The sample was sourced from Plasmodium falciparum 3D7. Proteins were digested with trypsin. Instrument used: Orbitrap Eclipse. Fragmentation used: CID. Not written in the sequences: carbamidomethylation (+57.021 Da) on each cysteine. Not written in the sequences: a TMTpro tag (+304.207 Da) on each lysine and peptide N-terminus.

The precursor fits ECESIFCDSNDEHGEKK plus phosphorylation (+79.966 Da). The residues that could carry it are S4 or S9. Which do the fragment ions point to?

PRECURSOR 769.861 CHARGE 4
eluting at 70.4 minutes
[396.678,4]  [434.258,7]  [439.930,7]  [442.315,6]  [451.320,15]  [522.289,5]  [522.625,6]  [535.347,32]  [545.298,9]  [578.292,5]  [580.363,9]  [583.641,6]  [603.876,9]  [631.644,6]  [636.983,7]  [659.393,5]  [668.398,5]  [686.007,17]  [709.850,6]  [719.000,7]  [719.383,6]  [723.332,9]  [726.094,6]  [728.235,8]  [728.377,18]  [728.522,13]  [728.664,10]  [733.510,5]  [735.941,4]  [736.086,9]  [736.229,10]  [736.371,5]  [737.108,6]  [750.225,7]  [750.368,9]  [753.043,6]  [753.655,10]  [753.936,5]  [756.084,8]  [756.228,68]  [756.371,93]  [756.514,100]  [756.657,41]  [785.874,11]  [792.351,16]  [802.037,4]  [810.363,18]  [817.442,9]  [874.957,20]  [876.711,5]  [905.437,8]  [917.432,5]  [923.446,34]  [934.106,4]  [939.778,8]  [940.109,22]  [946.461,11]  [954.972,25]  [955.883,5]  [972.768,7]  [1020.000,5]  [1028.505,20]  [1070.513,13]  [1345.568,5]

Supporting ion data: b4 at 810.363, b5 at 923.446 and b6 at 1070.513. Fit: S9, not S4. The answer is S9, corresponding to ECESIFCDS(ph)NDEHGEKK.

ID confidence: 0.99
Interpreted peaks:
923.446	b5
535.347	y4^2
954.972	y11-H3PO4^2
1028.505	y12-H3PO4^2
874.957	y10-H3PO4^2
810.363	b4
792.351	b4-H2O
451.320	y1
1070.513	b6
603.876	y5^2
817.442	y9-H3PO4^2
723.332	b3
905.437	b5-H2O
434.258	b1
522.625	y8^3 iso1
442.315	y2^2
668.398	y6^2
659.393	y6-H2O^2
1345.568	b8
522.289	y8^3